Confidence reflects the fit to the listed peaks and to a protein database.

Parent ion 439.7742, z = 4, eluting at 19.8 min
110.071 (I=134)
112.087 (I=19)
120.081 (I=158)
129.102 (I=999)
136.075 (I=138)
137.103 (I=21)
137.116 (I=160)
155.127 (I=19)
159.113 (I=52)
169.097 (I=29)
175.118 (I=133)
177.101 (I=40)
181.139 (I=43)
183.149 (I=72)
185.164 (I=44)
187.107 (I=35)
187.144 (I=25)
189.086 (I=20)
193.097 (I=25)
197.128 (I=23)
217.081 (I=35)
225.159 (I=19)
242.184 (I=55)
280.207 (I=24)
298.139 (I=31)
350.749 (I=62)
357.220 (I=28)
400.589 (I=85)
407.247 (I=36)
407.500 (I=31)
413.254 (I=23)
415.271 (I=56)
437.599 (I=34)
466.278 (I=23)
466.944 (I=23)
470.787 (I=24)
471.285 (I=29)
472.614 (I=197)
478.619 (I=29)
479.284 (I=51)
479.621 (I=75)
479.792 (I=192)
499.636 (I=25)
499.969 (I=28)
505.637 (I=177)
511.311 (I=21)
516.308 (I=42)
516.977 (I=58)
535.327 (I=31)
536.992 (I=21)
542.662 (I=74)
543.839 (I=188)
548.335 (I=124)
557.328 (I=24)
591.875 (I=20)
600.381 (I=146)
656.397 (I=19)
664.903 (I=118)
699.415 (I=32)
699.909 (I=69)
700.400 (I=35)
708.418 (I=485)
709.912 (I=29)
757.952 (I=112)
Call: LKVSELKEELKKRR
Assignment confidence: 0.99
Modifications: none
Molecular formula: C77H142N24O22
Explained intensity: 48%
Bond coverage: 10 of 13
From protein: Heterogeneous nuclear ribonucleoprotein U (HNRNPU, Q00839)
Position in protein: 11-24
Species: Homo sapiens
Order taken from the database: L10-R13
Fragment matches:
ion	m/z
imm(R-NH3)	112.087
int. VS-CO	159.113
int. VS-H2O	169.097
y1	175.118
int. VS	187.107
int. SE-CO	189.086
int. SE	217.081
b2-NH3	225.159
b2	242.184
y5^2	350.749
y9^3	400.589
y6^2	415.271
y7-H2O^2	470.787
y11^3	472.614
y7^2	479.792
y12^3	505.637
y8-NH3^2	535.327
y8^2	543.839
y13^3	548.335
b5	557.328
y9^2	600.381
y10^2	664.903
y11-H2O^2	699.415
y11-NH3^2	699.909
y11^2	708.418
y12^2	757.952

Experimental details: The sample was taken from Homo sapiens. The study asks whether the androgen dihydrotestosterone changes the proteome of primary human proximal tubular epithelial cells, compared with estradiol and control treatment. Proteomes were quantified with a spike-in SILAC standard in 4 independent experiments, and each sample was fractionated before LC-MS. Conditions of this sample: material: primary proximal tubular epithelial cells; method: SILAC spike-in (heavy reference), Q Exactive. The peptide ions were fragmented by HCD.